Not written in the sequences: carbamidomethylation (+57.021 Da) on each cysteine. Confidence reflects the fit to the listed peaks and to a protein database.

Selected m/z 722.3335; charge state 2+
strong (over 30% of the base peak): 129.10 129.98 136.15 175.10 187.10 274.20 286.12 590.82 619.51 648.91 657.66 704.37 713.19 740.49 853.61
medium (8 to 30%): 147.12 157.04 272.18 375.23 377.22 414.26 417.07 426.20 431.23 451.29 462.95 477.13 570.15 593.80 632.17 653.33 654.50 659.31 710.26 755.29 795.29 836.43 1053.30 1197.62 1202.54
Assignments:
ion	m/z
y2 +VR	274.20
y5 +YTD	653.33
y6 +S	740.49
y7 +L	853.61
y9 +AE	1053.30
b7	704.37
y7-NH3	836.43
b3-H2O	272.18
a2	147.12
b2-H2O or y1-H2O	157.04
y1 or b2	175.10
precursor-H2O^2	713.19
Y immonium	136.15
Proposed sequence: SSDTAELSYTDVR
Probability correct: 99%
Could also be: none
Theoretical neutral mass: 1442.6525 Da; Error: -0.0 ppm; Share of listed intensity explained: 40%; Bonds covered: 5 of 12; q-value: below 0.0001; Protein: Acyl-CoA dehydrogenase FadE13 (fadE13, I7FKE1); Location: 206-218; Observed mass: 1442.652 Da; Stretches of unproven order: S1-T4, A5-E6, Y9-D11, V12-R13

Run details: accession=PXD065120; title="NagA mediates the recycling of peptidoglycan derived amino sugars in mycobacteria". The biological source of the sample is Mycolicibacterium smegmatis. Experimental condition: material: whole cells; medium: Middlebrook 7H9; time: mid-exponential phase (OD600 0.8); genotype: nagA deletion mutant. Protein digestion was performed with trypsin. The spectra were recorded on Orbitrap Fusion. Fragments were measured at unit resolution, so match them within 0.5 m/z.